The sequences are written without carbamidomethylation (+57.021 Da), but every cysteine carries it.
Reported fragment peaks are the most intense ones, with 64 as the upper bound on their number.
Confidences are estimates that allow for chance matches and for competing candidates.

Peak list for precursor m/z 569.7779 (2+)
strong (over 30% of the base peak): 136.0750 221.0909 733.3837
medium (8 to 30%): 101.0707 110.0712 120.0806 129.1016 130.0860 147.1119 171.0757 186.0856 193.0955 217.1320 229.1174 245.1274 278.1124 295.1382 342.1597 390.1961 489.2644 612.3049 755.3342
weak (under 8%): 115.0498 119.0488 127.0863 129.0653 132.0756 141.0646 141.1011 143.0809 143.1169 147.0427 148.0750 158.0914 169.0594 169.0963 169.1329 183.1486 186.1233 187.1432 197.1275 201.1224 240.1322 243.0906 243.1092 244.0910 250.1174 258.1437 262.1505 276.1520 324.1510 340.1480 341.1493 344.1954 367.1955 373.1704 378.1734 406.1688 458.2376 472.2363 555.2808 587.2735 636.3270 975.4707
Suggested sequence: YGGQPFVNEK
Reliability: confident, 99%
Modified residues: none | Formula: C52H75N13O16 | Calculated monoisotopic mass: 1137.5455 Da | Error: -3.7 ppm | Share of listed intensity explained: 67% | Backbone bonds with an ion: 8 of 9 | Protein: Ggc1 protein (DASC09_060510, A0AAV5QUW7) | Location: 92-101 | Observed mass: 1137.541 Da
Peaks accounted for:
imm(Q)	101.0707
GG internal	115.0498
imm(F)	120.0806
y1-H2O	129.1016
y1-NH3	130.0860
imm(Y)	136.0750
y1	147.1119
GQ-CO internal	158.0914
GQ internal	186.0856
a2	193.0955
PF-CO internal	217.1320
b2	221.0909
GGQ internal	243.1092
NE internal	244.0910
PF internal	245.1274
a3	250.1174
y2-H2O	258.1437
y2	276.1520
b3	278.1124
PFV internal	344.1954
y6++	367.1955
y3-NH3	373.1704
a4	378.1734
y3	390.1961
b4	406.1688
PFVN internal	458.2376
y4-NH3	472.2363
y4	489.2644
y5	636.3270
y6	733.3837

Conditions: Protease: trypsin. Fragment spectra were generated by HCD and measured on Q Exactive.